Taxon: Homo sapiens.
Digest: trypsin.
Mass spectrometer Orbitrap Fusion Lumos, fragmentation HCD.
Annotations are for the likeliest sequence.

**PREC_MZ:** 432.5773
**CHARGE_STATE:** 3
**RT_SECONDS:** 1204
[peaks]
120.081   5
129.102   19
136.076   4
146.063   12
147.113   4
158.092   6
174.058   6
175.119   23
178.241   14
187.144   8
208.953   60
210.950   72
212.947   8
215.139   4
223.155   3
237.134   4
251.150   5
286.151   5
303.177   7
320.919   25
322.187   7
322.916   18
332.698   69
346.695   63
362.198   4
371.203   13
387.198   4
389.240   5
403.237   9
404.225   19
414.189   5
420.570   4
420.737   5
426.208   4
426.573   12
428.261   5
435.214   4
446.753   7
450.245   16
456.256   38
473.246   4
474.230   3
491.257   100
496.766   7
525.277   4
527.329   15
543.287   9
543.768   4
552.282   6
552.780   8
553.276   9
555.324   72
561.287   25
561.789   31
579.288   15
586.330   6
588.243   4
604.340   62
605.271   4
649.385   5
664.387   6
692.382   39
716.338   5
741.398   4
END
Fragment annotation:
175.12	y1
303.18	y3
404.23	y4
491.26	y5
604.34	y6
741.40	y7
371.20	y7^2+
420.74	y8^2+
456.26	b4
555.32	b5
692.38	b6
346.70	b6^2+
403.24	b7^2+
446.75	b8^2+
158.09	y1-NH3
286.15	y3-NH3
387.20	y4-NH3
473.25	y5-H2O
474.23	y5-NH3
586.33	y6-H2O
362.20	y7-H2O^2+
428.26	a4
527.33	a5
664.39	a6
426.57	p-H2O^3+
223.16	int HL-CO
237.13	int VH
251.15	int HL
Putative peptide: GRLEVHLSTGAR
Reliability: 99%
Precursor mass error: -0.4 ppm | Bond coverage: 7 of 11 | Source protein: Laminin subunit alpha-2 (LAMA2, P24043) | Residues: 2593-2604 | Observed mass: 1294.710 Da | Stretches of unproven order: G1-E4, G10-A11